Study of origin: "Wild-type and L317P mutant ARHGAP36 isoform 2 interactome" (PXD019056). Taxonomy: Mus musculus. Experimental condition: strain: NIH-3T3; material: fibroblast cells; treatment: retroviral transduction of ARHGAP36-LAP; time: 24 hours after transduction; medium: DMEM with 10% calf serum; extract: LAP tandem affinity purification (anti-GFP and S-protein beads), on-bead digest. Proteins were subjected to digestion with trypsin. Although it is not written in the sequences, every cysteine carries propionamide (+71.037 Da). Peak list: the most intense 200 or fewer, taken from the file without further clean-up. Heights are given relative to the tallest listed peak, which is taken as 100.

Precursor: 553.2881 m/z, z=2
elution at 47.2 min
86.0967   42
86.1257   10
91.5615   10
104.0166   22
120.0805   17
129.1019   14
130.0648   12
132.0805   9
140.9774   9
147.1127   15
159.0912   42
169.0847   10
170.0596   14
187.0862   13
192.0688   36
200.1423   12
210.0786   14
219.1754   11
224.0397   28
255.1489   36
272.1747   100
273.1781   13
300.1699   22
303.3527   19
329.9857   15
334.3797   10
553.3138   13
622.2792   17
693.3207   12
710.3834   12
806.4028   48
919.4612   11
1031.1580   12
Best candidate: WIIATENMK [99%]
PTMs: none | Molecular formula: C50H80N12O14S | Calculated monoisotopic mass: 1104.5638 Da | Precursor mass error: -1.9 ppm | Intensity explained: 48% | Backbone bonds with an ion: 4 of 8 | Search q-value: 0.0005 | Organism: Mus musculus | Neutral mass: 1104.562 Da
Fragment annotation: y1 = 147.11, y5 = 622.28, y6 = 693.32, y7 = 806.40, b2 = 300.17, y1-H2O = 129.10, a2 = 272.17, imm(L/I) = 86.10, imm(W) = 159.09, a2 isotope = 273.18